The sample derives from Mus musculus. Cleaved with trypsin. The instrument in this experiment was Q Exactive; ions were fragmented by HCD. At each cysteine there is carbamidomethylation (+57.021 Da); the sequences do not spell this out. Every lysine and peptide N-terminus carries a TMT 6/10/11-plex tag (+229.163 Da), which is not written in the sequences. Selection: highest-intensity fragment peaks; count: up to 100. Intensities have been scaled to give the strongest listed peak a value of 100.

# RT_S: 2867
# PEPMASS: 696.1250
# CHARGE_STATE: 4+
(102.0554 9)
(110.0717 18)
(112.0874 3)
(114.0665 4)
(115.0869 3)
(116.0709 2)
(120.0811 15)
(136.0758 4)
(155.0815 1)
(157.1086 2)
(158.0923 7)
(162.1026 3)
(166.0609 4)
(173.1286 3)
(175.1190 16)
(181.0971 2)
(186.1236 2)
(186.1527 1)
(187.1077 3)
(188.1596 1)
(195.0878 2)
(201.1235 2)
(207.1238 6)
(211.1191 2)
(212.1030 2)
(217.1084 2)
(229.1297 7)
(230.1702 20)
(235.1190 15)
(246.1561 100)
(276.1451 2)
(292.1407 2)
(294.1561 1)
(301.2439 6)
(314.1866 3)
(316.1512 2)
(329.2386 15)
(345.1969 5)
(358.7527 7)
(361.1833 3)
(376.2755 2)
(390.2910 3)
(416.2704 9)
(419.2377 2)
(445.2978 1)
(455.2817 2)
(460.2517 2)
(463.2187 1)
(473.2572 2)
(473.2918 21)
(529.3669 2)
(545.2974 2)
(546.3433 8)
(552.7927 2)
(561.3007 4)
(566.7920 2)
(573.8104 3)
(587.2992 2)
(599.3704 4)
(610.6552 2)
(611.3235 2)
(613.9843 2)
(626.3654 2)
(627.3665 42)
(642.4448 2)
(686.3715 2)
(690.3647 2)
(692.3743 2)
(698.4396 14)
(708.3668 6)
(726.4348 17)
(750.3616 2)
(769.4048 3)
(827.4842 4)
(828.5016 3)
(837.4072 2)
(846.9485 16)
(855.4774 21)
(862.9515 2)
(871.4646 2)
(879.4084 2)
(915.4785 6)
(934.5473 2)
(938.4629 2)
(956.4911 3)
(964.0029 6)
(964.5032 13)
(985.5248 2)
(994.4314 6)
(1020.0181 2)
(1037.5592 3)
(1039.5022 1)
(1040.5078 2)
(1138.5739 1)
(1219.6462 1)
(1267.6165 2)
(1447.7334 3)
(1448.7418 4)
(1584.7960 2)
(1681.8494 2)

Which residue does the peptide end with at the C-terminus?
Arginine, R.

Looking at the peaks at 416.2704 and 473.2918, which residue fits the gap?
The peaks are 57.0214 apart, matching glycine (G) with residue mass 57.0215.

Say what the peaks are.
mz,ion
102.0554,immonium E
110.0717,immonium H
112.0874,immonium R-NH3
120.0811,immonium F
155.0815,GP internal
157.1086,y(1)-H2O
158.0923,y(1)-NH3
173.1286,VT-CO internal
175.1190,y(1)
181.0971,y(3)++
195.0878,HG internal
201.1235,VT internal
207.1238,PH-CO internal
212.1030,GPG internal
229.1297,y(2)-NH3
230.1702,whole tag
235.1190,PH internal
246.1561,y(2)
292.1407,PHG internal
294.1561,HGV internal
301.2439,a(1)
316.1512,TVD internal
329.2386,b(1)
361.1833,y(3)
416.2704,b(2)
445.2978,a(3)
455.2817,b(3)-H2O
460.2517,y(4)
463.2187,FTVD internal
473.2918,b(3)
545.2974,b(9)++
561.3007,y(5)
573.8104,b(10)++
599.3704,a(5)
610.6552,y(16)+++
627.3665,b(5)
698.4396,a(6)
708.3668,y(6)
726.4348,b(6)
827.4842,a(7)
837.4072,y(7)
846.9485,y(15)++
855.4774,b(7)
915.4785,y(16)++
938.4629,y(8)
964.0029,y(17)++
964.5032,y(17)++ isotope
1020.0181,y(18)-NH3++
1037.5592,b(18)++
1039.5022,y(9)
1040.5078,y(9) isotope
1138.5739,y(10)
1267.6165,y(11)

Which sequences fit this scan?
VSGPGVEPHGVLREVTTEFTVDAR - 99%

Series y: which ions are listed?
y1, y2, y3, y4, y5, y6, y7, y8, y9, y10, y11, y15, y16 and y17.

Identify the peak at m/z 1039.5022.
The identity of the m/z 1039.5022 peak is y(9): the last 9 residues (TTEFTVDAR), charge 1+.